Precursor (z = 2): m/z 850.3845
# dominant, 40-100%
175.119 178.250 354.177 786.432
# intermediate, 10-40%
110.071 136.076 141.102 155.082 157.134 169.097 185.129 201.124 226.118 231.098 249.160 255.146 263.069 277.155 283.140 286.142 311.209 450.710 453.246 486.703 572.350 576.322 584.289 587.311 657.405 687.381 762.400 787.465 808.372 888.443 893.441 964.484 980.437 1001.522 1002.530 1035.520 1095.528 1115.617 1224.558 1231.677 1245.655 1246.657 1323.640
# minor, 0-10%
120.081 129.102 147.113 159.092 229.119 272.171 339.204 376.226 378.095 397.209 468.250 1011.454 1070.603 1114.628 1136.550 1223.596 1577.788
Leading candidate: VDM(+15.99)DSTAAMWMQGIK (confidence 0.90)
Formula: C71H114N18O24S3; Monoisotopic mass: 1698.7415 Da; Intensity explained: 12%; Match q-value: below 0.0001
Fragment assignments:
129.102  y1-H2O+
147.113  y1+
159.092  immonium W
576.322  y5+
762.400  y6+
893.441  y7+
964.484  y8+
1035.520  y9+
1136.550  y10+
1223.596  y11+
Probably mixed in: YLVVEMNYDGQLVR/2 at m/z 849.93, with y1+ 175.119, b2+ 277.155, b3+ 376.226, y5+ 572.350, y6+ 687.381, y9+ 1095.528, y11+ 1323.640

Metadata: Sample source (organism): Moorella thermoacetica ATCC 39073. Sample details: strain: ATCC 39073. Protease for the digest: trypsin. The measurements used Orbitrap Fusion Lumos as the mass spectrometer and HCD for fragmentation.